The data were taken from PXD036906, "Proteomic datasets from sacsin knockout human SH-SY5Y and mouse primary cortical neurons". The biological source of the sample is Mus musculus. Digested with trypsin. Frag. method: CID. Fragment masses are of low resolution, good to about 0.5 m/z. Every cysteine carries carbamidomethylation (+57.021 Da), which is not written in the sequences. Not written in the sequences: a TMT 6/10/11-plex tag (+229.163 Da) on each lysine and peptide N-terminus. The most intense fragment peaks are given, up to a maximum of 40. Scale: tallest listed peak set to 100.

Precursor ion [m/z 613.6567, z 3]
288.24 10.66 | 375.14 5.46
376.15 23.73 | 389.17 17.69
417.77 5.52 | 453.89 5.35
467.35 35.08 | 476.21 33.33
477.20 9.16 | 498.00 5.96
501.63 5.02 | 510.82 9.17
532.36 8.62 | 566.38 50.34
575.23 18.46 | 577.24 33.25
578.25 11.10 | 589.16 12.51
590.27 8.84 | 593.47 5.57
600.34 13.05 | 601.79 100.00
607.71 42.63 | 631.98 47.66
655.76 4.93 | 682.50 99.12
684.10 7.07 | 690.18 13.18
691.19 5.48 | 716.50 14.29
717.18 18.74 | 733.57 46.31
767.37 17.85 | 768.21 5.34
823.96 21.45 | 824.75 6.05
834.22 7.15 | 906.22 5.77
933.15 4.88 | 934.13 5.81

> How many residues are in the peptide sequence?
14 amino acid residues.

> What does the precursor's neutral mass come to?
Neutral mass = 3 × (m/z − 1.00728) = 1837.948 Da.

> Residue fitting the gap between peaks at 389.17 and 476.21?
The difference is 87.04, which corresponds to serine (S), residue mass 87.03.

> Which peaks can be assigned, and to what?
682.50  b10 2+
566.38  b8-H2O 2+
631.98  b9 2+
607.71  parent-H2O 3+
467.35  b6 2+
476.21  y4
577.24  y5
823.96  b13-H2O 2+
575.23  b8 2+
767.37  b12-H2O 2+
389.17  y3
716.50  y13-H2O 2+
578.25  y5 13C
288.24  y2
510.82  b7 2+
477.20  y4 13C
834.22  b5
453.89  y8 2+
501.63  b7-H2O 2+

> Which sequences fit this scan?
CVDMVVSELTSTIR
Reliability: 0.99